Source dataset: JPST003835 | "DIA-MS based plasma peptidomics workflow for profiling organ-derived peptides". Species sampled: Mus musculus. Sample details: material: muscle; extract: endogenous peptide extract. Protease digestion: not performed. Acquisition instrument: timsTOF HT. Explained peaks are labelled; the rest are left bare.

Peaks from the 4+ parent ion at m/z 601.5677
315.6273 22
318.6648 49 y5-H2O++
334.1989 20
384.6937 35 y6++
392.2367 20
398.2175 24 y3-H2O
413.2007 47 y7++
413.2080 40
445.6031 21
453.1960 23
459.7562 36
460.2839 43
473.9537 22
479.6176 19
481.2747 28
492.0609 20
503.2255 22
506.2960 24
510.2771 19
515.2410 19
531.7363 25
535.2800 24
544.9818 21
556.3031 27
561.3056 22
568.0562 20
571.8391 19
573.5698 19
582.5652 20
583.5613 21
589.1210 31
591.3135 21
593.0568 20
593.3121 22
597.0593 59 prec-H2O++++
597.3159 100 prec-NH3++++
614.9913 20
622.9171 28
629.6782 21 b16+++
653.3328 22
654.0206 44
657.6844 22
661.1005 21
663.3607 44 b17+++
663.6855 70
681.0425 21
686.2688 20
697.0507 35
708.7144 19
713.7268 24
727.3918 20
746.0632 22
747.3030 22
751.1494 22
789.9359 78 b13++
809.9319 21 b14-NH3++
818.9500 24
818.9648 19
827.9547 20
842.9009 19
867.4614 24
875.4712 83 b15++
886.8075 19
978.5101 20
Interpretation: HLRIRTKPFAWGDGNHTLFH
Estimated confidence: 85%
Close rivals: something else (prob. 15%)
Theoretical neutral mass: 2402.2509 Da
Share of listed intensity explained: 30%
Protein: Cytochrome c oxidase subunit 6A2, mitochondrial (Cox6a2, P43023)
Location: 64-83
Order not shown by the fragments: H1-D13, L18-H20